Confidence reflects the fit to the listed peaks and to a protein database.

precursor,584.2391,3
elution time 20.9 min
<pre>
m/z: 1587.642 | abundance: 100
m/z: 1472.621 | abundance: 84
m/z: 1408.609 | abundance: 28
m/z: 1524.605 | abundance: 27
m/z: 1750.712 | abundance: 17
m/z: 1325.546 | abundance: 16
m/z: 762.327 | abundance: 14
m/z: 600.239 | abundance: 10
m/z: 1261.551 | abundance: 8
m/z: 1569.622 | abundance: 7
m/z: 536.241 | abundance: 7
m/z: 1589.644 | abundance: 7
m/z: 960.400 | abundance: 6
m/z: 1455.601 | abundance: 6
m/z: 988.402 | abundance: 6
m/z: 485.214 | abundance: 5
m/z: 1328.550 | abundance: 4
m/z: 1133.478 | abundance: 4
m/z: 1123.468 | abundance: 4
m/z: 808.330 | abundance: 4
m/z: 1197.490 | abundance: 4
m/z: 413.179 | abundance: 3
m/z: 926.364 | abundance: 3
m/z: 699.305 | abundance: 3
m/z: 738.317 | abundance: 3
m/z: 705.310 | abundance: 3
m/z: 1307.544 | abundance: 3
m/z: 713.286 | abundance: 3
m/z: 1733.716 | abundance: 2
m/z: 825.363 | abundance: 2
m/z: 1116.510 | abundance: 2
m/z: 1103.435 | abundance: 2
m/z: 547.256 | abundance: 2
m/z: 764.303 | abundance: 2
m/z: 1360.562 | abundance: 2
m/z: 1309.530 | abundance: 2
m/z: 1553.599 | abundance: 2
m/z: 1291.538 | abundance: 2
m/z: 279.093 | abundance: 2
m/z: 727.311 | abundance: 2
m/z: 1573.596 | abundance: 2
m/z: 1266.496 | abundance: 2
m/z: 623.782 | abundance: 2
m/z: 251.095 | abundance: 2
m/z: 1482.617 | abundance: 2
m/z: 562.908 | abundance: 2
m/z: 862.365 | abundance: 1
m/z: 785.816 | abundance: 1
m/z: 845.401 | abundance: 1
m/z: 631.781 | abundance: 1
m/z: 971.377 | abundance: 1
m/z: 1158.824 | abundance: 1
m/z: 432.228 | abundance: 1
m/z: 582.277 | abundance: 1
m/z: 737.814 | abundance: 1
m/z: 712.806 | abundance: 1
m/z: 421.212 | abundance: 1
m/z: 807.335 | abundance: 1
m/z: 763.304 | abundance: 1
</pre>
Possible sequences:
1) YDFQRDYYDRM[Oxidation]Y	99%
Mods: oxidation on M11
Chemical formula: C79H103N19O25S
Mass error: -7.9 ppm
Bond coverage: 9 of 11
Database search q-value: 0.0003
Order not fixed by the main ion series: R5-D6, R10-M11
Peak identities:
b(2) 279.093
b(6)++ 413.179
y(3)-CH4SO 421.212
internal FQR 432.228
y(3) 485.214
y(4)-CH4SO 536.241
internal DFQR 547.256
precursor-CH4SO+++ 562.908
y(4) 600.239
y(5)-CH4SO 699.305
y(5) 763.304
y(11)-NH3++ 785.816
b(6)-H2O 807.335
b(6)-NH3 808.330
y(6)-CH4SO 862.365
y(6) 926.364
a(7) 960.400
b(7)-NH3 971.377
b(7) 988.402
y(8)-CH4SO 1133.478
y(8) 1197.490
y(9)-CH4SO 1261.551
b(9) 1266.496
y(9)-H2O 1307.544
y(9) 1325.546
y(10)-CH4SO 1408.609
y(10)-NH3 1455.601
y(10) 1472.621
b(11) 1569.622
y(11) 1587.642
precursor 1750.712

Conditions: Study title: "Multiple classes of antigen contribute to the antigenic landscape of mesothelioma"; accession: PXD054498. Organism(s): Homo sapiens. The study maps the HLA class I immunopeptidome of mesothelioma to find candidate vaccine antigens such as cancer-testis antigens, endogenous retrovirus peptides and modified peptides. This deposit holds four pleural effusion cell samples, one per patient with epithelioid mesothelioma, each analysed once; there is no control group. Recorded for this sample: material: pleural effusion cells; clinical group: epithelioid malignant pleural mesothelioma; extract: HLA class I peptides (W6/32 immunoprecipitation). Protease digestion: not performed. The spectra were recorded on Bruker Daltonics timsTOF series.